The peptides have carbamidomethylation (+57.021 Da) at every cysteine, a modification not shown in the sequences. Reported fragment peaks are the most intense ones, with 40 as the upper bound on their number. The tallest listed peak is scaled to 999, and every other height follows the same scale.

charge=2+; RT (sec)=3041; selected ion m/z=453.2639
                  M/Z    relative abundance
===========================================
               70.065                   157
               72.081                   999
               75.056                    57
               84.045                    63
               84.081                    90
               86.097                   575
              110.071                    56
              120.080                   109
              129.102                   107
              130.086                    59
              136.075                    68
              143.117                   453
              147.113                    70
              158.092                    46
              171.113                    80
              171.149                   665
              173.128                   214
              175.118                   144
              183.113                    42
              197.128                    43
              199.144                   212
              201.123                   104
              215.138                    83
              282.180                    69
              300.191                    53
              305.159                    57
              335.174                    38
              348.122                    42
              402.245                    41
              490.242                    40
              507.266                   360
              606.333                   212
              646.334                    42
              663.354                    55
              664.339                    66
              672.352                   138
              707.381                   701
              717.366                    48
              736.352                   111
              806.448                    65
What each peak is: 175.118: y1 +R, 507.266: y4 +GQF, 606.333: y5 +V, 707.381: y6 +T, 806.448: y7 +V, 199.144: b2 +VV, 300.191: b3 +T, 158.092: y1-NH3, 305.159: y2-NH3, 490.242: y4-NH3, 282.180: b3-H2O, 171.149: a2, 173.128: int VT-CO, 183.113: int VT-H2O, 201.123: int VT, 72.081: V immonium, 84.045: Q-NH3 immonium, 120.080: F immonium
Hits:
1. VVTVGQFR [almost certain]
Modifications: none
Formula: C41H68N12O11
Error: +0.2 ppm
Backbone bonds with an ion: 5 of 7
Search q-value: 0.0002
Measured neutral mass: 904.513 Da
Residues the ladder does not order: G5-F7

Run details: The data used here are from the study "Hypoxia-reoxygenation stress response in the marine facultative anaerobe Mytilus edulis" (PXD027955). Sample from Mytilus edulis. Recorded for this sample: material: digestive gland mitochondria; extract: phosphoprotein enrichment; treatment: normoxic control. The peptides come from proteins digested with trypsin. Run on Q Exactive.